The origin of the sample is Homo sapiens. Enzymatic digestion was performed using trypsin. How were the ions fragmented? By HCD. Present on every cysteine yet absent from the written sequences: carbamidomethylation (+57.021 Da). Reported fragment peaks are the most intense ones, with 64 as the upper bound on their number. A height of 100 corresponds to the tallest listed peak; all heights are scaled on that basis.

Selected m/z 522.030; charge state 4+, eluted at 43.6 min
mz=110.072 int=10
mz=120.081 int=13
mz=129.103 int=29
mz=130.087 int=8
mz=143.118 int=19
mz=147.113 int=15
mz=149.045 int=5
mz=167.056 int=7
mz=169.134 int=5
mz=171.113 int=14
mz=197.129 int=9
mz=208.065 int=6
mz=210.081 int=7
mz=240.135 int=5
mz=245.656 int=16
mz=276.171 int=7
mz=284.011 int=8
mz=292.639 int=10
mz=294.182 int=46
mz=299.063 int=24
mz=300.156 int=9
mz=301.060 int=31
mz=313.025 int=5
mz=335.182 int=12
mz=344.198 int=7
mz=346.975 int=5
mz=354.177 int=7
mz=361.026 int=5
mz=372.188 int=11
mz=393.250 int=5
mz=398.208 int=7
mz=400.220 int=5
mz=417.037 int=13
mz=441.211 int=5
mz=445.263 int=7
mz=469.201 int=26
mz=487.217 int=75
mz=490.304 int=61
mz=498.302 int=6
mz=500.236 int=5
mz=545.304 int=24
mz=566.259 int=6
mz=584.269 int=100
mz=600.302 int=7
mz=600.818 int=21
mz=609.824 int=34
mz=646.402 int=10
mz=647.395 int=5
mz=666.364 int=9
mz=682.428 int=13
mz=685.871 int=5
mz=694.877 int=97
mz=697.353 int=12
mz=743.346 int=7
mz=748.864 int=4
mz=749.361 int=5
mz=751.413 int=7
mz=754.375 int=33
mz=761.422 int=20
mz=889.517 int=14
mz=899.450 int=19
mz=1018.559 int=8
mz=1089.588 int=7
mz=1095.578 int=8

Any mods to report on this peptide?
No modification to report.

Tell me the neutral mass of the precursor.
Result 2084.091 Da; calc: (m/z − 1.00728) × 4.

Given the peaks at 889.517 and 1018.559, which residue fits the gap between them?
Difference 129.042, in line with glutamate (E) (residue mass 129.043).

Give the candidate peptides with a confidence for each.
{"DGKADPLGLEAEKDGVPVFK": "99%"}

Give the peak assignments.
120.081 = imm(F) | 129.103 = y1-H2O | 130.087 = y1-NH3 | 143.118 = internal LG-CO | 147.113 = y1 | 171.113 = internal LG | 197.129 = y3++ | 245.656 = y4++ | 276.171 = y2-H2O | 292.639 = b6++ | 294.182 = y2 | 300.156 = internal GLE | 344.198 = internal PVF | 354.177 = b4-H2O | 372.188 = b4 | 393.250 = y3 | 400.220 = internal KDGV | 445.263 = y8++ | 469.201 = b5-H2O | 487.217 = b5 | 490.304 = y4 | 545.304 = y10++ | 566.259 = b6-H2O | 584.269 = b6 | 600.818 = y11-H2O++ | 609.824 = y11++ | 666.364 = y12++ | 685.871 = y13-H2O++ | 694.877 = y13++ | 697.353 = b7 | 748.864 = b15++ | 749.361 = b15++ iso1 | 751.413 = y14++ | 754.375 = b8 | 761.422 = y7 | 889.517 = y8 | 1018.559 = y9 | 1089.588 = y10